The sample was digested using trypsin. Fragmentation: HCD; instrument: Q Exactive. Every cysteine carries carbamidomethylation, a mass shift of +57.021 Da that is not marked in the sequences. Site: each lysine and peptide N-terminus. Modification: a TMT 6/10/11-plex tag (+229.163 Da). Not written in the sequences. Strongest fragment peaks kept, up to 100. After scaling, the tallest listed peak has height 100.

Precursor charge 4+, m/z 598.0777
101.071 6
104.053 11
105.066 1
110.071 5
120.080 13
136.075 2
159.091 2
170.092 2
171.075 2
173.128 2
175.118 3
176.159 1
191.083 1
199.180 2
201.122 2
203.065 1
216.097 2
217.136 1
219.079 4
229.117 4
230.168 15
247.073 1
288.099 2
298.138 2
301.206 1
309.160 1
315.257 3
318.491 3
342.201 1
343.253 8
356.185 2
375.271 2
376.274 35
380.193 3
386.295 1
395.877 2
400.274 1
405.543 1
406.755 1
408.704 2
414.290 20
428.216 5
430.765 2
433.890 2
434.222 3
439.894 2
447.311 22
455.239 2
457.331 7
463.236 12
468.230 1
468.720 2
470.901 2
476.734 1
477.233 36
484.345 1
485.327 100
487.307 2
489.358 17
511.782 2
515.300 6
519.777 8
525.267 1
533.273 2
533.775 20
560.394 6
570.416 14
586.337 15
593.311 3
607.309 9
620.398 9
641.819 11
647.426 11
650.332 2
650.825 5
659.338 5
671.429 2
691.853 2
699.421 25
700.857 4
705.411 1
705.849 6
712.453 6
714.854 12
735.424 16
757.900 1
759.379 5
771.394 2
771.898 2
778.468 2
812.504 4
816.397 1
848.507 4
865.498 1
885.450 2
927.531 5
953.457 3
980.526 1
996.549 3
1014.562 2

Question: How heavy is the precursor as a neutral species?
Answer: With 1.00728 as the proton mass, (m/z − 1.00728) × 4 = 2388.282 Da.

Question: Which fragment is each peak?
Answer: 376.274 = y1 | 489.358 = y2 | 620.398 = y3 | 735.424 = y4 | 848.507 = y5 | 759.379 = b4 | 380.193 = b4++ | 816.397 = b5 | 408.704 = b5++ | 953.457 = b6 | 477.233 = b6++ | 318.491 = b6+++ | 533.775 = b7++ | 356.185 = b7+++ | 607.309 = b8++ | 650.825 = b9++ | 434.222 = b9+++ | 714.854 = b10++ | 771.394 = b11++ | 885.450 = b13++ | 468.230 = b6-H2O++ | 468.720 = b6-NH3++ | 525.267 = b7-NH3++ | 641.819 = b9-H2O++ | 705.849 = b10-H2O++ | 342.201 = LLD internal | 455.239 = GHLF internal | 101.071 = immonium Q | 104.053 = immonium M | 110.071 = immonium H | 120.080 = immonium F | 230.168 = cleaved tag | 771.898 = b11++ iso1

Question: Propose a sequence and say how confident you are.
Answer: REEDGHLFSQLLDMLK
Probability correct: 99%